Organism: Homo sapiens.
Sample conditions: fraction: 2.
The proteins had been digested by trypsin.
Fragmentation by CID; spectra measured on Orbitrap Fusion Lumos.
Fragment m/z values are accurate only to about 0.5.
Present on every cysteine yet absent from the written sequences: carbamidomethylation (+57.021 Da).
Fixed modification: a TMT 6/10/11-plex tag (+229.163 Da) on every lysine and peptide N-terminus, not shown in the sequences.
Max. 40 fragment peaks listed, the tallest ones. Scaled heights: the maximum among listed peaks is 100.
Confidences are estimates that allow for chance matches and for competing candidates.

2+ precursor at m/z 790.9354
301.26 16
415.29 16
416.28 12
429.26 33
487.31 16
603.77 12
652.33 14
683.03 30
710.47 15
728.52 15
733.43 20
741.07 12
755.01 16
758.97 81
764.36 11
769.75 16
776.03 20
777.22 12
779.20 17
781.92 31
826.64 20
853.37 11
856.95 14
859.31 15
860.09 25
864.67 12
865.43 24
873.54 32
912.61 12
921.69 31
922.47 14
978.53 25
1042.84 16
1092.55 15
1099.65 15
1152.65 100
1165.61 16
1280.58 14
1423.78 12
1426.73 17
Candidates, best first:
1. AQPLAYYEAAVR (prob. 90%)
Theoretical neutral mass: 1579.8561 Da
Backbone bonds with an ion: 5 of 11
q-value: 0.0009
From protein: Pseudouridylate synthase RPUSD2 (RPUSD2, Q8IZ73)
Annotated peaks: 301.26 [b1]; 416.28 [y4]; 429.26 [b2]; 710.47 [b5]; 781.92 [precursor-H2O^2+]; 853.37 [y7-H2O]; 873.54 [b6]; 1152.65 [y10]; 1165.61 [b8]; 1280.58 [y11]